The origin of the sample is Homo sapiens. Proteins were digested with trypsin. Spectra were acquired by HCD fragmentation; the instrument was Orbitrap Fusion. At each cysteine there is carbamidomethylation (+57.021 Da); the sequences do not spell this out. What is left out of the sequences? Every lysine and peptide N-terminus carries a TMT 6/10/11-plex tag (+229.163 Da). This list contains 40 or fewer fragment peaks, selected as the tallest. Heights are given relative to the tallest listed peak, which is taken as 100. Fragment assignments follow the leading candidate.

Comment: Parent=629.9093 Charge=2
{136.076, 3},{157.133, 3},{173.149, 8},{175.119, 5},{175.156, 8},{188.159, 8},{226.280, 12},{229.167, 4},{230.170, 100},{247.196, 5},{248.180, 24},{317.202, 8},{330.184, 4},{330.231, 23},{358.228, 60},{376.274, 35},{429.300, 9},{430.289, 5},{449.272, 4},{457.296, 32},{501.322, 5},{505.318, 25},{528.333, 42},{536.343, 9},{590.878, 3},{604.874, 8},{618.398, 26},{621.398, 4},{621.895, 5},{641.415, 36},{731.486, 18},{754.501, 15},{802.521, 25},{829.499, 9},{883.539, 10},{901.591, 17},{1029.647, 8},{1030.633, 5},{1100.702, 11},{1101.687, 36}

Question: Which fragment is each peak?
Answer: 376.274 = y1, 505.318 = y2, 618.398 = y3, 731.486 = y4, 802.521 = y5, 901.591 = y6, 358.228 = b1, 457.296 = b2, 528.333 = b3, 641.415 = b4, 754.501 = b5, 883.539 = b6, 330.231 = a1, 429.300 = a2, 621.398 = p-NH3++, 230.170 = intact tag, 621.895 = p-NH3++ M+1

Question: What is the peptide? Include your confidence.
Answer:
1. QVAIIEK (confidence 99%)

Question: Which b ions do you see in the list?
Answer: b1, b2, b3, b4, b5 and b6.

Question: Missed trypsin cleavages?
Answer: No.

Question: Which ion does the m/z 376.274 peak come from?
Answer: Identity of m/z 376.274: y1 - the last residue (K), charge 1+.

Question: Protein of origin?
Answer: Serine/threonine-protein kinase TAO3 (TAOK3, Q9H2K8), residues 515 to 521.